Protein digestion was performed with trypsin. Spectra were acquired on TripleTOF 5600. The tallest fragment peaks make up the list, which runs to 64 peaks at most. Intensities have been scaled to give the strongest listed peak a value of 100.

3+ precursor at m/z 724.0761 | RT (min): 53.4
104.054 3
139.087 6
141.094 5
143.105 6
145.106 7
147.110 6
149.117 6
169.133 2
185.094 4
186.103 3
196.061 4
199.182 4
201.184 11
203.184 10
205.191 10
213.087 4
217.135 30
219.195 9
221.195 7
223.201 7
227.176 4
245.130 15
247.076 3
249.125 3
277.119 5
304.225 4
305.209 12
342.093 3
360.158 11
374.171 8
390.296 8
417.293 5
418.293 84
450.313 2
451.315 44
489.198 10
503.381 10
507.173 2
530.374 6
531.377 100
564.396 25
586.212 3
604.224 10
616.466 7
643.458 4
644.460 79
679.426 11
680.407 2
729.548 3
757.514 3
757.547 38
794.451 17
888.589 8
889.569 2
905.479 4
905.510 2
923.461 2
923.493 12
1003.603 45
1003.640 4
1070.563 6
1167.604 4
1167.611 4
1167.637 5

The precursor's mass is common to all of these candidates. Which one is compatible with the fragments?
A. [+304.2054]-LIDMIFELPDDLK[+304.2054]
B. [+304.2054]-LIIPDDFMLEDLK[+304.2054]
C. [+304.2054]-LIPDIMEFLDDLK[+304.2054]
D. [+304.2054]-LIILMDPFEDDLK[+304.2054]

Answer: D
Count the b and y ions that match: 6 for A, 6 for B, 6 for C and 13 for D.

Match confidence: confident
Fragment ions: 531.377 [b2]; 418.293 [b1]; 644.460 [b3]; 1003.603 [b6]; 451.315 [y1]; 757.547 [b4]; 217.135 [internal LM-CO]; 564.396 [y2]; 794.451 [y4]; 245.130 [internal LM]; 923.493 [y5]; 305.209 [whole tag]; 679.426 [y3]; 360.158 [internal LMD]; 489.198 [internal DPFE]; 503.381 [a2]; 604.224 [internal PFEDD]; 374.171 [internal PFE]; 390.296 [a1]; 888.589 [b5]; 616.466 [a3]; 1070.563 [y6]; 905.479 [y5-H2O]; 227.176 [internal II]; 213.087 [internal DP]; 1167.611 [y7]; 104.054 [immonium M]; 729.548 [a4]